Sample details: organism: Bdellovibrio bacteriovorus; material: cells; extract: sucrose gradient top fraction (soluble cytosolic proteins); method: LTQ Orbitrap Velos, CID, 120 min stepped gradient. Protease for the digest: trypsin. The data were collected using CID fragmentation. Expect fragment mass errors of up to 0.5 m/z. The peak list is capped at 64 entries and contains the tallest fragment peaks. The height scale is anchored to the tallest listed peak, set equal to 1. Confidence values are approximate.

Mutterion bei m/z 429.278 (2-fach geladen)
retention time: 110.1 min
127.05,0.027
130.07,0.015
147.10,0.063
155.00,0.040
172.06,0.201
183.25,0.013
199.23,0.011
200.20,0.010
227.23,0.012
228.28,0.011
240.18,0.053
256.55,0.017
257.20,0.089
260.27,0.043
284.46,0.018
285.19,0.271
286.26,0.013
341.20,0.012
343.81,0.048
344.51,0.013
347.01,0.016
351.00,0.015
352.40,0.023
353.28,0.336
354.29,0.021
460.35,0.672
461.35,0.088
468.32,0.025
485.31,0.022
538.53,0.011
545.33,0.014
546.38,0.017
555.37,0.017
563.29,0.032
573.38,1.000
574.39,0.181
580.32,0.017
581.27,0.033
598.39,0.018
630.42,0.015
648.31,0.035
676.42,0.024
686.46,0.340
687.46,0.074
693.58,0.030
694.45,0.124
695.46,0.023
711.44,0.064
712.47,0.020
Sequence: GNILSLIK 99%
Intensity explained: 80% | Backbone bonds with an ion: 6 of 7 | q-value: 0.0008 | Order not shown by the fragments: G1-N2
Matched peaks: y1 = 147.10 | b2-NH3 = 155.00 | b2 = 172.06 | a3 = 257.20 | y2 = 260.27 | b3 = 285.19 | y6++ = 343.81 | y4 = 460.35 | y4 isotope = 461.35 | b5-NH3 = 468.32 | b5 = 485.31 | y5 = 573.38 | y5 isotope = 574.39 | b6-NH3 = 581.27 | y6 = 686.46 | y6 isotope = 687.46 | b7-NH3 = 694.45 | b7-NH3 isotope = 695.46 | b7 = 711.44 | b7 isotope = 712.47